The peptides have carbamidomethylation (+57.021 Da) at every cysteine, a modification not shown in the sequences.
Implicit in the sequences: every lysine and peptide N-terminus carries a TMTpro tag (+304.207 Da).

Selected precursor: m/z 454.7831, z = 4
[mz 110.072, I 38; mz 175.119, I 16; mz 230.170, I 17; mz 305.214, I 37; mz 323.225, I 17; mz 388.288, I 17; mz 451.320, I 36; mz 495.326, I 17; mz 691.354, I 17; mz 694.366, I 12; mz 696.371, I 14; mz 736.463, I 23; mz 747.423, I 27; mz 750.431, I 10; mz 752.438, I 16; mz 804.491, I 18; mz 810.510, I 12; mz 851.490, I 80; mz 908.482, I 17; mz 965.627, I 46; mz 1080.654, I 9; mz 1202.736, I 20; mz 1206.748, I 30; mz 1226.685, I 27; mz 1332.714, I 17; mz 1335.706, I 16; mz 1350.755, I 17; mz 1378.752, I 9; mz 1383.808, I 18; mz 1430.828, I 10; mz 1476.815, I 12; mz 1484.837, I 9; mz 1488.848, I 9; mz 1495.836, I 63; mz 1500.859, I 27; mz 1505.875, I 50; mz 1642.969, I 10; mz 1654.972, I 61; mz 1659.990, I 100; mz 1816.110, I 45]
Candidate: LKDDREK - probable
Mods: only the fixed ones
Chemical formula: C61[13C]21H141N15[15N]6O23
Calculated monoisotopic mass: 1815.1036 Da
Precursor mass error: -0.2 ppm
Bonds covered: 3 of 6
Taxon: Python bivittatus
Precursor neutral mass: 1815.103 Da
Residues the ladder does not order: L1-D3, R5-E6
Ion assignments: {"305.214": "whole tag", "451.320": "y1+", "736.463": "y3+", "851.490": "y4+", "965.627": "b3+", "1080.654": "b4+", "1816.110": "precursor+"}

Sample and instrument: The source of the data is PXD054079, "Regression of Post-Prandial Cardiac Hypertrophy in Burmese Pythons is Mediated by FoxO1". The sample material stems from Python bivittatus. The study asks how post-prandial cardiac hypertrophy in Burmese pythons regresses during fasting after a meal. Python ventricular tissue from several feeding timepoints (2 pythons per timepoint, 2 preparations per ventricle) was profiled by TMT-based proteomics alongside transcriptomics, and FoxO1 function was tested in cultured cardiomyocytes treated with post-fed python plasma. Digested with trypsin. Acquisition was done on Q Exactive HF-X. Multiply charged fragments may be listed at their singly charged m/z, since the data were charge-deconvoluted.